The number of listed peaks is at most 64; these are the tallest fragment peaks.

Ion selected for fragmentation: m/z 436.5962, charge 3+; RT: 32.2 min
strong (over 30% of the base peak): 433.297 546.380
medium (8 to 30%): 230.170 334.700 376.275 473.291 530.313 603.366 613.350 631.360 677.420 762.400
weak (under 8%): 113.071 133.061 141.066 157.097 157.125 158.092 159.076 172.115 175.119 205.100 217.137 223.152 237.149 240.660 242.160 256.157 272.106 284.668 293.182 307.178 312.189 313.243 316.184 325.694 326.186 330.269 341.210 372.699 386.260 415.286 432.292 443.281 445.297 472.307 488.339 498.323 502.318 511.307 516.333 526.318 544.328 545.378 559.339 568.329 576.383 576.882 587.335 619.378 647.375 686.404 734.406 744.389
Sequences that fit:
1. DK[+229.1629]GTMLGK[+229.1629] (0.99)
Molecular formula: C51[13C]8H104N12[15N]2O16S
Calculated monoisotopic mass: 1306.7685 Da
Precursor mass error: -1.3 ppm
Share of listed intensity explained: 76%
Bond coverage: 6 of 7
Source protein: Carbamoyl-phosphate synthase [ammonia], mitochondrial (Cps1, Q8C196)
Position in protein: 175-182
Species: Mus musculus
Neutral mass: 1306.767 Da
Stretches of unproven order: D1-K2
Assigned peaks: 376.275 (y1 +K[+229.1629]), 433.297 (y2 +G), 546.380 (y3 +L), 677.420 (y4 +M), 473.291 (b2 +DK[+229.1629]), 237.149 (b2++), 530.313 (b3 +G), 631.360 (b4 +T), 316.184 (b4++), 762.400 (b5 +M), 415.286 (y2-H2O), 613.350 (b4-H2O), 307.178 (b4-H2O++), 744.389 (b5-H2O), 372.699 (b5-H2O++), 445.297 (a2), 502.318 (a3), 603.366 (a4), 734.406 (a5), 141.066 (int GT-H2O), 159.076 (int GT), 498.323 (int K[+229.1629]GT-H2O), 516.333 (int K[+229.1629]GT), 647.375 (int K[+229.1629]GTM), 230.170 (whole tag)

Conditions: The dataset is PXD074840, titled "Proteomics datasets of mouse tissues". Sample from Mus musculus. Conditions of this sample: strain: C57BL/6N; sex: male and female mixed in TMT set. Enzymatic digestion was performed using trypsin. These are HCD spectra acquired on Orbitrap Exploris 240.